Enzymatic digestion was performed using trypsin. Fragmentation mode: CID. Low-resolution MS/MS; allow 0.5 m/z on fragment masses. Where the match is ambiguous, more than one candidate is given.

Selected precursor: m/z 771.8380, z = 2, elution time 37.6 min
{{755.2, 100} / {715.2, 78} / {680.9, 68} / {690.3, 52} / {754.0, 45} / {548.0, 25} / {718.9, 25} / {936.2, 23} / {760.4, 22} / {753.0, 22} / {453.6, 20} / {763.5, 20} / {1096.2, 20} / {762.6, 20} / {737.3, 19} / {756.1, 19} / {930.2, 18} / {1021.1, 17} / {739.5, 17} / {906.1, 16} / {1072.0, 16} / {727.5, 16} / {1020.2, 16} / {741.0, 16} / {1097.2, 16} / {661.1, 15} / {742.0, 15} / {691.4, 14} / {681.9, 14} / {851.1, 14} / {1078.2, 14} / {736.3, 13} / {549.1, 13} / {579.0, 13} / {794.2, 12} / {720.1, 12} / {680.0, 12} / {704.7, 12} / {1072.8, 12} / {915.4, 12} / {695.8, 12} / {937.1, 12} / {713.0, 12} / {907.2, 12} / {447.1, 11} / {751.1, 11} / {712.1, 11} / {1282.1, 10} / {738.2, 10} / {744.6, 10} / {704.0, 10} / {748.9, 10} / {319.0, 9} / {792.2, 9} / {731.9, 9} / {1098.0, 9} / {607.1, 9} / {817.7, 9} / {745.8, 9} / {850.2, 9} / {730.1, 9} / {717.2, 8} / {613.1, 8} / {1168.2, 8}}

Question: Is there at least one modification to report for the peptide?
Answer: Yes. To be listed: carbamidomethylation on C5.

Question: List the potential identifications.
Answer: YPDAC[Carbamidomethyl]GSMLTQSGR
Reliability: almost certain, 99%

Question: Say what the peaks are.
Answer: 319.0 y3 +SGR; 548.0 y5 +TQ; 661.1 y6 +L; 792.2 y7 +M; 936.2 y9 +GS; 690.3 y13(2+); 607.1 b5; 751.1 b7 +GS; 579.0 a5; 447.1 y4 or b4; 1078.2 b10-H2O or y10-H2O; 1096.2 y10 or b10; 762.6 p-H2O(2+); 937.1 y9+i